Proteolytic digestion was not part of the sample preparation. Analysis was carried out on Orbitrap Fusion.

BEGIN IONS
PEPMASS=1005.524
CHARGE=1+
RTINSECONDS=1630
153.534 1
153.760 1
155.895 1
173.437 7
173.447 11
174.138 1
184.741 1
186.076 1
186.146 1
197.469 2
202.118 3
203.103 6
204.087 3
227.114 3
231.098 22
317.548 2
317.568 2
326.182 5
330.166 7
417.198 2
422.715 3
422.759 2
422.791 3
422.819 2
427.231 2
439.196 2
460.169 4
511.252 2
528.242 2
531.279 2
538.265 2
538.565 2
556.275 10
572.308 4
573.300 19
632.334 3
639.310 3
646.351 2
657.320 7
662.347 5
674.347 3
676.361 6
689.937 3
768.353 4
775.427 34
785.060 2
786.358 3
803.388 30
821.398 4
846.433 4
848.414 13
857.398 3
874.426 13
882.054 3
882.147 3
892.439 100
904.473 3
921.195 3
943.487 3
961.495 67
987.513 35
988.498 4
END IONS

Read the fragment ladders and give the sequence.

The precursor sits at m/z 1005.524 with charge 1+, so the neutral mass is 1004.517 Da.

y ions, from the C-terminus, starting at water plus a proton (19.018):
y ion 676.361: +657.343 = a gap (residues unknown)
y ion 775.427: +99.066 = V
y ion 904.473: +129.046 = E
The gap from the last y ion to the whole peptide (MH+) is 101.05, which corresponds to T

b ions, from the N-terminus, starting at a proton (1.007):
b2 231.098: +230.091 = tentatively E + T, or M + V, order unknown
b3 330.166: +99.068 = V
b4 417.198: +87.032 = S
b5 573.300: +156.102 = R
b6 674.347: +101.047 = T
b7 803.388: +129.041 = E
b8 874.426: +71.038 = A
Mass difference, last b ion to MH+ minus H2O: 113.09 = L/I

Peptide matched to the spectrum: TEVSRTEAI, computed mass 1004.514 Da. Caveat: nothing in these steps tells L from I.

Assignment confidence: 99%
Matched peaks: y6 at 676.361, y7 at 775.427, y8 at 904.473, b2 at 231.098, b3 at 330.166, b4 at 417.198, b5 at 573.300, b6 at 674.347, b7 at 803.388, b8 at 874.426, y5-NH3 at 572.308, b5-NH3 at 556.275, b6-NH3 at 657.320, b7-NH3 at 786.358, b8-NH3 at 857.398, a2 at 203.103, a6 at 646.351, a8 at 846.433, precursor-H2O at 987.513, precursor-NH3 at 988.498